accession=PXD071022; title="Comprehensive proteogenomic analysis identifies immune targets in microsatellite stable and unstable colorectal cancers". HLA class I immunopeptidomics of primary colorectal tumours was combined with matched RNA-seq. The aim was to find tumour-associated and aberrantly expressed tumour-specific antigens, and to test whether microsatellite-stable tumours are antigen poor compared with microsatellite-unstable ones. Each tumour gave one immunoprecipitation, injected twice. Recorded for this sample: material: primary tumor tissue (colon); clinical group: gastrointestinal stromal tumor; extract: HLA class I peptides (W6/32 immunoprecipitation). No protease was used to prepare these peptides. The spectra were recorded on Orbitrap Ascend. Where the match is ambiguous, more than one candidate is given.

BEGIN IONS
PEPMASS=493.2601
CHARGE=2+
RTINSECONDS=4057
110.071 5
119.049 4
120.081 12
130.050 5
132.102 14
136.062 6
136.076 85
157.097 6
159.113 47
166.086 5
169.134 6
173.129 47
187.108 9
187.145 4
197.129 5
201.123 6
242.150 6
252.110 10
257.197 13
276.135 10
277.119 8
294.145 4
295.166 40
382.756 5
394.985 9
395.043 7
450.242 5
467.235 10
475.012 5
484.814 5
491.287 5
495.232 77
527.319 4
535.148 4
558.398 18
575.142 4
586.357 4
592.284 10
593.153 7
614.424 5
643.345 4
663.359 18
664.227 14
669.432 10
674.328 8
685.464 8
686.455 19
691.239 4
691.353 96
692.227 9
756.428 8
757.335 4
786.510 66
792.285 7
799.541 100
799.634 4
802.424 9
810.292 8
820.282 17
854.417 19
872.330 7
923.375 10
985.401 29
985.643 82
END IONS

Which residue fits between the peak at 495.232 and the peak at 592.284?
The step is 97.052; proline (P) has residue mass 97.053 and matches it.

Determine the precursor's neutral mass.
The value is 984.506 Da, the product of (m/z − 1.00728) and 2.

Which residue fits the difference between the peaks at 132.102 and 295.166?
It works out to 163.064, which fits tyrosine (Y) (residue mass 163.063).

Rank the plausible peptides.
HNSGVPVYL
Probability: 0.99
Competing matches: -

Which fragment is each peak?
| m/z | ion |
|---|---|
| 110.071 | imm(H) |
| 132.102 | y1 |
| 136.076 | imm(Y) |
| 252.110 | b2 |
| 295.166 | y2 |
| 467.235 | a5 |
| 491.287 | y4 |
| 495.232 | b5 |
| 592.284 | b6 |
| 663.359 | a7 |
| 674.328 | b7-NH3 |
| 691.353 | b7 |
| 854.417 | b8 |

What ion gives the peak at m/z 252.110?
That peak, m/z 252.110, is b2: the first 2 residues (HN), charge 1+.

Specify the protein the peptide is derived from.
Microprocessor complex subunit DGCR8 (DGCR8, Q8WYQ5), residues 312 to 320.

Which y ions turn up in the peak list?
y1, y2 and y4.

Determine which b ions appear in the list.
b2, b5, b6, b7 and b8.